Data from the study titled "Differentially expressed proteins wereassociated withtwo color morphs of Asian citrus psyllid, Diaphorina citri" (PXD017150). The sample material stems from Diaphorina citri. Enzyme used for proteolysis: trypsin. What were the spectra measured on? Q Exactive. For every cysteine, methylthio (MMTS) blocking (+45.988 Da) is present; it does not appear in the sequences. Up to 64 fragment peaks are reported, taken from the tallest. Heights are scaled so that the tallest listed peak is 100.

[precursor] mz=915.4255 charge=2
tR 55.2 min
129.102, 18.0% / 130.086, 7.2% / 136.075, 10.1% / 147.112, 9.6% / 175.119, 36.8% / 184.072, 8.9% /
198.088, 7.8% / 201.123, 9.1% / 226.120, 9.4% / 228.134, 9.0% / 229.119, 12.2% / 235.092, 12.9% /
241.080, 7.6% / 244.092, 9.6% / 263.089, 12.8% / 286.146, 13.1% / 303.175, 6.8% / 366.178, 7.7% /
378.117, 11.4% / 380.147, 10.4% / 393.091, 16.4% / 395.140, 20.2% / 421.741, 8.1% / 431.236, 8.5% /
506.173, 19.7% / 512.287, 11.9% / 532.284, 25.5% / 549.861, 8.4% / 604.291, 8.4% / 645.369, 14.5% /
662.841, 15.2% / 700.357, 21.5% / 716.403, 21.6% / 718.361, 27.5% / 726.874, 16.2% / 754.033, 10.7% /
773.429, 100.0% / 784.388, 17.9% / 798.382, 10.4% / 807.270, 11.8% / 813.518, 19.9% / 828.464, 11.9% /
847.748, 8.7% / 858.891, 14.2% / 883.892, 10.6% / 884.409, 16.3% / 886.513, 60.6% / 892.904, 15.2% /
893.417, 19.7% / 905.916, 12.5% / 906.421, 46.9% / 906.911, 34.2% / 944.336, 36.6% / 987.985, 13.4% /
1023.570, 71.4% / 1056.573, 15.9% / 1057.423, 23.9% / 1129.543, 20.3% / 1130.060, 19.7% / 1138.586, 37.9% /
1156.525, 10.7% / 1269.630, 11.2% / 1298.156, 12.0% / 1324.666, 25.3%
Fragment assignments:
* 175.12 = y1
* 303.18 = y2
* 431.24 = y3
* 532.28 = y4
* 645.37 = y5
* 716.40 = y6
* 773.43 = y7
* 886.51 = y8
* 1023.57 = y9
* 512.29 = y9^2
* 1138.59 = y10
* 1324.67 = y11
* 662.84 = y11^2
* 726.87 = y12^2
* 784.39 = y13^2
* 858.89 = y14^2
* 263.09 = b2
* 378.12 = b3
* 506.17 = b4
* 807.27 = b6
* 944.34 = b7
* 1057.42 = b8
* 286.15 = y2-NH3
* 718.36 = y12-NH3^2
* 235.09 = a2
* 906.42 = precursor-H2O^2
* 906.91 = precursor-NH3^2
* 244.09 = internal DQ
* 366.18 = internal DHL
* 393.09 = internal CDQ
Plausible peptides:
1. ICDQWDHLGALTQQR [almost certain]
Modified residues: only the fixed ones
Molecular formula: C77H120N24O24S2
Calculated monoisotopic mass: 1828.8349 Da
Bond coverage: 14 of 14
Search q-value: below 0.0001
Measured neutral mass: 1828.836 Da
Order not fixed by the main ion series: none